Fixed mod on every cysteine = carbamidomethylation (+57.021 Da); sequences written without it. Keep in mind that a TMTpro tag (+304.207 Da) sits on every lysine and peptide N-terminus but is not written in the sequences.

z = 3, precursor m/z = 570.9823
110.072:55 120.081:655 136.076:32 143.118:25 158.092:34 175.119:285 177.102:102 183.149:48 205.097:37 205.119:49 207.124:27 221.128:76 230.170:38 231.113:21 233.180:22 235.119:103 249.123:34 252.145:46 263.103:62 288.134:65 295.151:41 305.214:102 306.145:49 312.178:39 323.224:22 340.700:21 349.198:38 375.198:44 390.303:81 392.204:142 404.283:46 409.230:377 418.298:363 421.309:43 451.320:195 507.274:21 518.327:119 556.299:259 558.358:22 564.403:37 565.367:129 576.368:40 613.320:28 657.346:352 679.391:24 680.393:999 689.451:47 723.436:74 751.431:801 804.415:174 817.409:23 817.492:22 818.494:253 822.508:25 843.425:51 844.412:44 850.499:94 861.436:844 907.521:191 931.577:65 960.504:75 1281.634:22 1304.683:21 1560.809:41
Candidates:
1) IFDAVGFTFPHR: 99%
Explained intensity: 83%
Cleavages seen: 11 of 11
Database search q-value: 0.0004
Protein: Neurochondrin (NCDN, A0A9F2WJE8)
Position in protein: 60-71
Order not fixed by the main ion series: none
Fragment annotation:
- imm. H, 110.072
- imm. F, 120.081
- y1-NH3+, 158.092
- y1+, 175.119
- int GF-CO, 177.102
- int GF, 205.097
- y3++, 205.119
- int PH-CO, 207.124
- int FT-CO, 221.128
- int FT-H2O, 231.113
- int PH, 235.119
- int FT, 249.123
- int FD, 263.103
- int GFT-H2O, 288.134
- y2-NH3+, 295.151
- cleaved tag, 305.214
- int GFT, 306.145
- y2+, 312.178
- a1+, 390.303
- y3-NH3+, 392.204
- y3+, 409.230
- b1+, 418.298
- y9-H2O++, 507.274
- y4+, 556.299
- b2+, 565.367
- y5+, 657.346
- b3+, 680.393
- a4+, 723.436
- b4+, 751.431
- y6+, 804.415
- a5+, 822.508
- y7-H2O+, 843.425
- y7-NH3+, 844.412
- b5+, 850.499
- y7+, 861.436
- b6+, 907.521
- y8+, 960.504

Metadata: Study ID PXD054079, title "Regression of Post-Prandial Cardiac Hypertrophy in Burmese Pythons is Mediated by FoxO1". Species of origin: Python bivittatus. The sample: material: heart ventricle tissue; mixed: pooled feeding timepoints (TMT multiplex). Digested with trypsin. MS instrument: Q Exactive HF-X. These are deconvoluted peaks, so an ion of higher charge, the precursor included, can appear at its 1+ m/z.